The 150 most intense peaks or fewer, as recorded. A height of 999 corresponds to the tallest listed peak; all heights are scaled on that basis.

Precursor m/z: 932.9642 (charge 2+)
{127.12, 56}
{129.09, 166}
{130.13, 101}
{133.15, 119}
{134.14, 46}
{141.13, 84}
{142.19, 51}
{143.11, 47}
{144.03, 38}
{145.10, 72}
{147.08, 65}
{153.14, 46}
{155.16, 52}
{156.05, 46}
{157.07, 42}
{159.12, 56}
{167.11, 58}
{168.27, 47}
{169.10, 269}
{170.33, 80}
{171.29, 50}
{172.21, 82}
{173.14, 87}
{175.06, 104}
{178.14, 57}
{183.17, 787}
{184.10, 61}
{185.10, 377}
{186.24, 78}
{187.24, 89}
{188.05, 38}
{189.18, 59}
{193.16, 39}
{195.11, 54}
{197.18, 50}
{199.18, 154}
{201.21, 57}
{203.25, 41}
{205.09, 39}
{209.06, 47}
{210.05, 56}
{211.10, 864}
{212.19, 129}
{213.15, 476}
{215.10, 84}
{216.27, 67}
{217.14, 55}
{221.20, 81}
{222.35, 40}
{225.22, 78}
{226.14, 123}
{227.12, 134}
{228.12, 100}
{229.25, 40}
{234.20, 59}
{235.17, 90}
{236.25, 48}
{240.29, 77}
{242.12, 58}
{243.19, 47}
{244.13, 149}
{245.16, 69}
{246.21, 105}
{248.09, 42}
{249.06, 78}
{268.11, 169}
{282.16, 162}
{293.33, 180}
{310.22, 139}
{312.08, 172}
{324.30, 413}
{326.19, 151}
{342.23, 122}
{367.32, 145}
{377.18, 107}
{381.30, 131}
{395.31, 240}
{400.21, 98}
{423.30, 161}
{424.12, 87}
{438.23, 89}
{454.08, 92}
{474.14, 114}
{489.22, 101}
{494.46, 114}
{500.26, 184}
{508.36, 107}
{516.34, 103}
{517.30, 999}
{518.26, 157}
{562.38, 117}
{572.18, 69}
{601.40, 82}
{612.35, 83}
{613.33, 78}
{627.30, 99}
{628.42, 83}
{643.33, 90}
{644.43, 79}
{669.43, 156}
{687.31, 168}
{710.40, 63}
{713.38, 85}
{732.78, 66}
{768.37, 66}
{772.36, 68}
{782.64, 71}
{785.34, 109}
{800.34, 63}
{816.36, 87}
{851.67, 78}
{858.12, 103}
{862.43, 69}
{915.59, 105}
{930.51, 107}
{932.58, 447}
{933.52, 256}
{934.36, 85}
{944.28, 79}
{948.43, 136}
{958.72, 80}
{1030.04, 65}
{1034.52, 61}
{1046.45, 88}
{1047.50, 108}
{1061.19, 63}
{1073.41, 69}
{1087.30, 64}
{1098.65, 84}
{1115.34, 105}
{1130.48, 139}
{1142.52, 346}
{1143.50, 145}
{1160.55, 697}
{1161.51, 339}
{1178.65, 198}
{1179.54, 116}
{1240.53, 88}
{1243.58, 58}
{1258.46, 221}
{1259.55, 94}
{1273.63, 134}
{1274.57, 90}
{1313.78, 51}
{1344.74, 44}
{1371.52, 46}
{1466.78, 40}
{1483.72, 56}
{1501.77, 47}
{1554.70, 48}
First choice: VLAPILPDNFS(+79.97)TPTGSR 60%; VLAPILPDNFST(+79.97)PTGSR 35%
Organism: Homo sapiens
Neutral mass: 1863.914 Da
Assignments, assuming the first: y1 (175.06), a2 (185.10), b2-H2O (195.11), b2 (213.15), y2-H2O (244.13), b4 (381.30), b5 (494.46), y5-NH3 (500.26), y5 (517.30), y5 isotope (518.26), y7-H3PO4 (687.31), y7-NH3 (768.37), y7 (785.34), b9-H2O (915.59), y9-H3PO4 (948.43), y9 (1046.45), y11-H3PO4 (1160.55), y10 (1161.51), y11-H2O (1240.53), y11 (1258.46), y11 isotope (1259.55), y12-H3PO4 (1273.63), y12-H3PO4 isotope (1274.57), y12 (1371.52), y14-H3PO4 (1483.72)

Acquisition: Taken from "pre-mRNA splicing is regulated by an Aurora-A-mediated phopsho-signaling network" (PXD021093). Species of origin: Homo sapiens. The sample: strain: U2OS; material: whole cell extract; treatment: paclitaxel (mitotic arrest); dose: 1 µg/ml; time: 18 h; extract: anti-GFP affinity purification, on-bead digest. The peptides result from digestion with trypsin. For these measurements the instrument was Orbitrap Fusion. MS2 resolution: low (0.5 m/z tolerance).